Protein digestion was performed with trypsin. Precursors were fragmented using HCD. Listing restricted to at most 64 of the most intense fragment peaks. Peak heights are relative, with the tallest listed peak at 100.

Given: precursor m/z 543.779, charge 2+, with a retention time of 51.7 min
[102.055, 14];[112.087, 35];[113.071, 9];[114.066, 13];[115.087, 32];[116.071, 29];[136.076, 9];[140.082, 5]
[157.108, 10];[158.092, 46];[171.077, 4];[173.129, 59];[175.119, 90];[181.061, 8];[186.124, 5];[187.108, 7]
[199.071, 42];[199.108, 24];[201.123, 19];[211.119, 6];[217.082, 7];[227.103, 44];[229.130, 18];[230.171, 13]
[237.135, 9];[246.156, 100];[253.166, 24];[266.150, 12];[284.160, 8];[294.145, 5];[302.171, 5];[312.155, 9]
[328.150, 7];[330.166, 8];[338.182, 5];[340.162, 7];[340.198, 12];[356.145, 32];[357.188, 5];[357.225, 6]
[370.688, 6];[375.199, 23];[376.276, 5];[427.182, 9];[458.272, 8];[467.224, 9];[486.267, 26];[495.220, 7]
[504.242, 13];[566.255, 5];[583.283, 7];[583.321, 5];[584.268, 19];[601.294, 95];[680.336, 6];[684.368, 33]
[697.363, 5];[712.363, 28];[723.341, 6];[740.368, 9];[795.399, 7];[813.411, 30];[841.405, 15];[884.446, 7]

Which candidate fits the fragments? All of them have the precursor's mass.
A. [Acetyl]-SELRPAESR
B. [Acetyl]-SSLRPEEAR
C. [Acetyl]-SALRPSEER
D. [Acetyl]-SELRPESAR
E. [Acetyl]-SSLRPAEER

Select B ([Acetyl]-SSLRPEEAR).

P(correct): 0.99
Labelled peaks: 102.055 [a1], 112.087 [imm R-NH3], 157.108 [y1-H2O], 158.092 [y1-NH3], 173.129 [internal SL-CO], 175.119 [y1], 199.071 [b2-H2O], 199.108 [internal PE-CO], 201.123 [internal SL], 217.082 [b2], 227.103 [internal PE], 229.130 [y2-NH3], 246.156 [y2], 302.171 [a3], 312.155 [b3-H2O], 330.166 [b3], 356.145 [internal PEE], 357.188 [y3-H2O], 357.225 [internal SLR], 370.688 [y6-NH3(2+)], 375.199 [y3], 427.182 [internal PEEA], 458.272 [a4], 486.267 [b4], 504.242 [y4], 583.283 [y5-H2O], 583.321 [b5], 584.268 [y5-NH3], 601.294 [y5], 684.368 [a6], 712.363 [b6], 740.368 [y6-NH3], 813.411 [a7], 841.405 [b7]